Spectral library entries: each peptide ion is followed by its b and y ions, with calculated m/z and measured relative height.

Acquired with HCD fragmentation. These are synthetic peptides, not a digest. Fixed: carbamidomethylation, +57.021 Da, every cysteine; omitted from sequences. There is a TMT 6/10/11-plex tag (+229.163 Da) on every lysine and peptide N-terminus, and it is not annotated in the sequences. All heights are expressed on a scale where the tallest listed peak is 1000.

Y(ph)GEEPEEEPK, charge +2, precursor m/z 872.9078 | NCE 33
376.276[70] "y1"
473.328[1000] "y2"
530.221[50] "b2"
602.371[150] "y3"
659.264[210] "b3"
731.414[120] "y4"
788.307[530] "b4"
860.456[20] "y5"
885.359[20] "b5"
957.509[410] "y6"
1014.402[100] "b6"
1086.552[70] "y7"
1143.444[120] "b7"
1215.594[10] "y8"
1272.487[290] "b8"

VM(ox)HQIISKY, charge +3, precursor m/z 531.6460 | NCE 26
182.081[10] "y1"
307.170[60] "b3²⁺"
371.199[1000] "b4²⁺"
427.741[600] "b5²⁺"
476.274[50] "b2"
484.283[150] "b6²⁺"
490.803[20] "y6²⁺"
527.799[40] "b7²⁺"
539.339[130] "y2"
559.332[10] "y7²⁺"
613.333[330] "b3"
626.371[760] "y3"
739.455[850] "y4"
741.392[60] "b4"
852.539[390] "y5"
854.476[20] "b5"
980.598[30] "y6"

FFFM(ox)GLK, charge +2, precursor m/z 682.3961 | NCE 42
376.276[610] "y1"
377.239[1000] "b1"
489.360[130] "y2"
524.307[640] "b2"
546.381[370] "y3"
671.375[280] "b3"
693.417[20] "y4"
818.411[10] "b4"
840.485[20] "y5"
987.553[20] "y6"
988.516[20] "b6"

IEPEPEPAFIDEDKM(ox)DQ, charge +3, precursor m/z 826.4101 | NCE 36
147.076[110] "y1"
262.103[60] "y2"
343.254[180] "b1"
409.139[40] "y3"
472.297[690] "b2"
569.350[50] "b3"
698.392[970] "b4"
766.397[100] "y4"
777.371[20] "y11²⁺"
795.445[50] "b5"
881.424[80] "y5"
924.488[1000] "b6"
1010.466[70] "y6"
1035.046[30] "b14²⁺"
1092.578[250] "b8"
1125.493[190] "y7"
1238.577[60] "y8"
1239.646[110] "b9"
1385.646[40] "y9"

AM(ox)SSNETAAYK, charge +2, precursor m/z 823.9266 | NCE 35
301.207[740] "b1"
376.276[1000] "y1"
448.243[190] "b2"
535.275[100] "b3"
539.339[820] "y2"
610.376[680] "y3"
622.307[80] "b4"
681.413[590] "y4"
736.350[90] "b5"
782.461[590] "y5"
865.392[170] "b6"
911.504[220] "y6"
966.440[130] "b7"
1025.547[280] "y7"
1037.477[180] "b8"
1108.514[240] "b9"
1112.578[490] "y8"
1199.611[420] "y9"
1271.578[140] "b10"
1346.646[70] "y10"

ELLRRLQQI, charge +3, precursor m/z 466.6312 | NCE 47
132.102[194] "y1"
260.160[20] "y2"
359.213[1000] "b1"
371.245[398] "b4²⁺"
449.295[61] "b5²⁺"
463.798[82] "y7²⁺"
472.297[735] "b2"
501.303[41] "y4"
505.837[439] "b6²⁺"
520.340[31] "y8²⁺"
569.867[143] "b7²⁺"
585.381[316] "b3"
657.404[31] "y5"
741.482[92] "b4"

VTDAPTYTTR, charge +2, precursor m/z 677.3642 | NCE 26
175.119[120] "y1"
276.167[20] "y2"
329.239[220] "b1"
430.286[50] "b2"
540.278[10] "y4"
545.313[920] "b3"
616.350[90] "b4"
738.378[80] "y6"
809.415[1000] "y7"
814.451[60] "b6"
924.442[70] "y8"
977.514[60] "b7"
1025.490[270] "y9"
1078.562[60] "b8"
1179.609[70] "b9"

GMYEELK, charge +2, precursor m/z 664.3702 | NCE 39
287.192[1000] "b1"
376.276[800] "y1"
418.232[900] "b2"
489.360[480] "y2"
581.295[550] "b3"
618.402[250] "y3"
710.338[960] "b4"
747.445[190] "y4"
839.381[820] "b5"
910.508[120] "y5"
952.465[190] "b6"
1041.549[60] "y6"

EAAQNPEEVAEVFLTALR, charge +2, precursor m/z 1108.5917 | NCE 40
175.119[430] "y1"
288.203[70] "y2"
359.213[880] "b1"
430.250[890] "b2"
460.288[120] "y4"
501.287[800] "b3"
573.372[100] "y5"
629.346[780] "b4"
720.440[160] "y6"
743.389[1000] "b5"
819.509[310] "y7"
840.441[20] "b6"
948.551[110] "y8"
969.484[140] "b7"
1019.588[230] "y9"
1098.526[260] "b8"
1118.657[290] "y10"
1197.595[120] "b9"
1247.699[250] "y11"
1268.632[70] "b10"
1376.742[90] "y12"
1397.675[110] "b11"
1473.795[940] "y13"
1496.743[40] "b12"
1587.838[230] "y14"
1715.896[110] "y15"
1786.933[110] "y16"
1857.970[140] "y17"

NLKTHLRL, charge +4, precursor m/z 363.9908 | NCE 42
269.677[50] "y4²⁺"
288.203[450] "y2"
344.213[1000] "b1"
401.287[240] "y3"
407.781[130] "b3²⁺"
457.297[100] "b2"
458.305[40] "b4²⁺"
498.829[10] "y6²⁺"
538.346[110] "y4"
639.394[40] "y5"

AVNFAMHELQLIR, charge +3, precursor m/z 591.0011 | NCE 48
175.119[275] "y1"
288.203[51] "y2"
301.207[398] "b1"
400.276[377] "b2"
401.287[133] "y3"
500.765[20] "b7²⁺"
514.319[1000] "b3"
529.346[61] "y4"
565.287[10] "b8²⁺"
621.829[10] "b9²⁺"
642.430[163] "y5"
661.387[377] "b4"
732.424[275] "b5"
771.472[133] "y6"
863.465[82] "b6"
908.531[61] "y7"
1039.572[20] "y8"
1110.609[10] "y9"